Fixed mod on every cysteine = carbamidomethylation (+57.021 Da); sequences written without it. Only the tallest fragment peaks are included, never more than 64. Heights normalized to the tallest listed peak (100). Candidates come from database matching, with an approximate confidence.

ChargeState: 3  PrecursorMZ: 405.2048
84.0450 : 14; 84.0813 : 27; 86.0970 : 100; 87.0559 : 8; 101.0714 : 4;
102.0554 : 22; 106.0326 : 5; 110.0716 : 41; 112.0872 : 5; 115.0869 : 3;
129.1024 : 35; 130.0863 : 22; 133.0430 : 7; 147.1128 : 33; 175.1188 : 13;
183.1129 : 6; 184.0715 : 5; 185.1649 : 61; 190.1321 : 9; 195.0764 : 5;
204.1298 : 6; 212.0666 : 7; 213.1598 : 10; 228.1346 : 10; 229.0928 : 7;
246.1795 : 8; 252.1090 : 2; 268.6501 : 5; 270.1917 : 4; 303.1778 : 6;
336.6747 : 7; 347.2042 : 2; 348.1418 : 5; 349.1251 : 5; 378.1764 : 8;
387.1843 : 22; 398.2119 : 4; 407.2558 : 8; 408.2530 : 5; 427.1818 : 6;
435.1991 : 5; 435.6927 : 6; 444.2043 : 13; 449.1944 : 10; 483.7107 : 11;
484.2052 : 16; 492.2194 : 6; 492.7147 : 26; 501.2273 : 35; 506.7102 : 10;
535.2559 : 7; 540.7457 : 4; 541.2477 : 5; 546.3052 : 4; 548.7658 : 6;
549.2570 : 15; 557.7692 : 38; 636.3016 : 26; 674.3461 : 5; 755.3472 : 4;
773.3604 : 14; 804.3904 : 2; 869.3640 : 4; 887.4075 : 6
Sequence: VLNNHTECVK
Estimated probability: 99%
Also possible: none
Mods: only the fixed ones; Formula: C50H84N16O17S; Calculated monoisotopic mass: 1212.5921 Da; Protein: Ankyrin repeat protein 1 (GL50803_0027925, A8B440); Residues: 706-715; Taxon: Giardia intestinalis; Precursor neutral mass: 1212.593 Da; Peptide ends: one end was not made by the enzyme; Order not fixed by the main ion series: E7-C8
Labelled peaks: 84.0450 = Imm-E-H2O; 84.0813 = Imm-K-NH3; 86.0970 = Imm-L/I; 87.0559 = Imm-N; 102.0554 = Imm-E; 110.0716 = Imm-H; 129.1024 = y(1)-H2O; 130.0863 = y(1)-NH3; 133.0430 = Imm-C(cam); 147.1128 = y(1); 185.1649 = a(2); 213.1598 = b(2); 228.1346 = int LN; 229.0928 = int NN; 246.1795 = y(2); 252.1090 = int NH; 378.1764 = y(6)-H2O++; 387.1843 = y(6)++; 435.1991 = y(7)-H2O++; 435.6927 = y(7)-NH3++; 444.2043 = y(7)++; 492.2194 = y(8)-H2O++; 492.7147 = y(8)-NH3++; 501.2273 = y(8)++; 535.2559 = y(4); 548.7658 = y(9)-H2O++; 549.2570 = y(9)-NH3++; 557.7692 = y(9)++; 636.3016 = y(5); 755.3472 = y(6)-H2O; 773.3604 = y(6); 887.4075 = y(7)

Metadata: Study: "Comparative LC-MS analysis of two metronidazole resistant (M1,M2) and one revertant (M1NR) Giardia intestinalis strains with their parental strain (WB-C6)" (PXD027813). Species: Giardia lamblia ATCC 50803. The sample: material: trophozoite cells; medium: TYI-S-33; strain: WB-C6; genotype: parental, metronidazole sensitive. Digestion: trypsin. Fragmentation by HCD; spectra measured on Q Exactive Plus.